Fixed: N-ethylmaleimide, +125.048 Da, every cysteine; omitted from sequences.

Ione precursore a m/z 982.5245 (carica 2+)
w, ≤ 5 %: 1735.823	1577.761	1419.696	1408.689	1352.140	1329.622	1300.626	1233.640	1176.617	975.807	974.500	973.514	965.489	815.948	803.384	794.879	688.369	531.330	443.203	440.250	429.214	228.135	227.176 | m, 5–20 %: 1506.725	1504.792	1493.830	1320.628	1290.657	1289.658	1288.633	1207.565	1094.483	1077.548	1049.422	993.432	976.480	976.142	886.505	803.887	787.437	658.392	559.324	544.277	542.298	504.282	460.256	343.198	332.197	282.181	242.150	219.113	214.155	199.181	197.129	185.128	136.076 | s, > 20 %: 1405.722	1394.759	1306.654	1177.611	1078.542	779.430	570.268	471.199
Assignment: AFLQVVEVPSDPIEGTPR[+10.0083], very strong, 99%
Molecular formula: C82[13C]6H140N18[15N]4O28; Precursor error: +2.8 ppm; Matched intensity: 51%; Cleavages seen: 11 of 17; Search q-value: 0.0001
Peak assignments: y10 (1078.54); y7 (779.43); y13 (1405.72); y12 (1306.65); y11 (1177.61); b5 (559.32); b7 (787.44); int LQ (242.15); int LQ-CO (214.16); b4 (460.26); b6 (658.39); b2 (219.11); b5-NH3 (542.30); b8 (886.51); y14 (1504.79); b3 (332.20); y2 (282.18); y12-H2O (1288.63); y1 (185.13); int VP (197.13); a5 (531.33); int QV (228.14); precursor-H2O(2+) (973.51); y4 (440.25)

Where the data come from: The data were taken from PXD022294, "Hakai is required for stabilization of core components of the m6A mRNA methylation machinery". Organism of origin: Drosophila melanogaster. Sample conditions: strain: S2R+; material: cells; silac mix: Hakai knockdown (heavy) vs lacZ control knockdown (light), forward. Cleaved with trypsin. Instrument: Q Exactive Plus; fragmentation: HCD.